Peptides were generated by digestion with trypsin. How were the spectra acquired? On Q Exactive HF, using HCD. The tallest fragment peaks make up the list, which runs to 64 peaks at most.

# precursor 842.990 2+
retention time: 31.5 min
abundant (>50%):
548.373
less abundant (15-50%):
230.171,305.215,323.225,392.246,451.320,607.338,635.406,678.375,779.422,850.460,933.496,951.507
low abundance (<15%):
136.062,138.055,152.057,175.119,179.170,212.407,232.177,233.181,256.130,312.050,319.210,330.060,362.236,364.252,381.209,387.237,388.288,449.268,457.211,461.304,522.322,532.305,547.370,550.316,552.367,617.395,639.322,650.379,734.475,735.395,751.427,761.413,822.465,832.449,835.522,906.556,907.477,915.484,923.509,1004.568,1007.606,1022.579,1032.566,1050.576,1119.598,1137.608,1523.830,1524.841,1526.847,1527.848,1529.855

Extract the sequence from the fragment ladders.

The precursor ion at m/z 842.990 carries charge 2+, so its neutral mass is 1683.965 Da.

From the C-terminus, the y series, with water plus one proton (19.018) as its origin:
y1 451.320: +432.302 = K(+304.21)
y2 548.373: +97.053 = P
y3 635.406: +87.033 = S
y4 734.475: +99.069 = V
y5 835.522: +101.047 = T
y6 906.556: +71.034 = A
y7 1007.606: +101.050 = T
Subtract the last y ion from the whole peptide (MH+): 677.37 = an unassigned stretch

b series, read from the N-terminus, beginning at a proton (1.007):
b1 392.246: +391.239 = S with the terminal +304.21
b2 449.268: +57.022 = G
b3 550.316: +101.048 = T
b4 607.338: +57.022 = G
b5 678.375: +71.037 = A
b6 779.422: +101.047 = T
b7 850.460: +71.038 = A
b8 951.507: +101.047 = T
b9 1050.576: +99.069 = V
b10 1137.608: +87.032 = S
MH+ minus water minus the last b ion: 529.35 = a gap consistent with K(+304.21) + P

[+304.2071]-SGTGATATVSPK[+304.2071] matches; calculated mass 1683.965 Da.

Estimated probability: 0.99
Fragment ions: y2 (548.373) | y3 (635.406) | y1 (451.320) | b5 (678.375) | cleaved tag (305.215) | b8 (951.507) | b6 (779.422) | b7 (850.460) | b1 (392.246) | b8-H2O (933.496) | b4 (607.338) | b10 (1137.608) | b3 (550.316) | b9-H2O (1032.566) | a5 (650.379) | b2 (449.268) | b7-H2O (832.449) | b6-H2O (761.413) | b9 (1050.576) | y3-H2O (617.395) | y5 (835.522) | b10-H2O (1119.598) | y4 (734.475) | a3 (522.322) | y6 (906.556) | a1 (364.252) | y7 (1007.606) | a7 (822.465) | a8 (923.509) | a9 (1022.579) | a6 (751.427) | b3-H2O (532.305)